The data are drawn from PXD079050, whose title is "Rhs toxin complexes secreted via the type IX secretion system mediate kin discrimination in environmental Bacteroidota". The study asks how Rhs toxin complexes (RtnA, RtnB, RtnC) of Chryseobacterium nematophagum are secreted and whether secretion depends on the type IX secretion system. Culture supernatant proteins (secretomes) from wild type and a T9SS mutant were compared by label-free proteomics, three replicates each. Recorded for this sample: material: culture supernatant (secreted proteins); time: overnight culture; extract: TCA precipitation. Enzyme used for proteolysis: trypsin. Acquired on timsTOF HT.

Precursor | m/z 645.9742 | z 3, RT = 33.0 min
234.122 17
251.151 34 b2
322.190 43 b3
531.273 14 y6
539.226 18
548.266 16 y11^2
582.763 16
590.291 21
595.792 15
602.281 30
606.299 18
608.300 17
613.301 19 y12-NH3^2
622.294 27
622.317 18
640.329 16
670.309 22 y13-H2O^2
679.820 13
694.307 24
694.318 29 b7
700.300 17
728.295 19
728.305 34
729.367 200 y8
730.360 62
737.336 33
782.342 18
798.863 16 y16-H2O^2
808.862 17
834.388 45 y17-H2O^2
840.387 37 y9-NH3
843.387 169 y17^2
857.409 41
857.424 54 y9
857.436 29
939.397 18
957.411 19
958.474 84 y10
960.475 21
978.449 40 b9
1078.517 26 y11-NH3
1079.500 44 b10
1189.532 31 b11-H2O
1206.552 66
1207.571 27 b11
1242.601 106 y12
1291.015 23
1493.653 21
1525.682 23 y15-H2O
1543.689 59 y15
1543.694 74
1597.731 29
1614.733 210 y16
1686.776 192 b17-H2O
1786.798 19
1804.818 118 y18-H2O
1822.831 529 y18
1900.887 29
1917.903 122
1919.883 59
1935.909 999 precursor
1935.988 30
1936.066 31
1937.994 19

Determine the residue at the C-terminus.
Arginine [R].

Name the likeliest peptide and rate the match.
IHAAADDFHTQPTGNAGGR (confidence 99%)

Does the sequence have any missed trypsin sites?
No missed cleavages.

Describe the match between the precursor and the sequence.
Calc. m/z 645.9734, error +1.3 ppm.

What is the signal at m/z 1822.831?
The peak at m/z 1822.831 belongs to y18, i.e. the last 18 residues (HAAADDFHTQPTGNAGGR), charge 1+.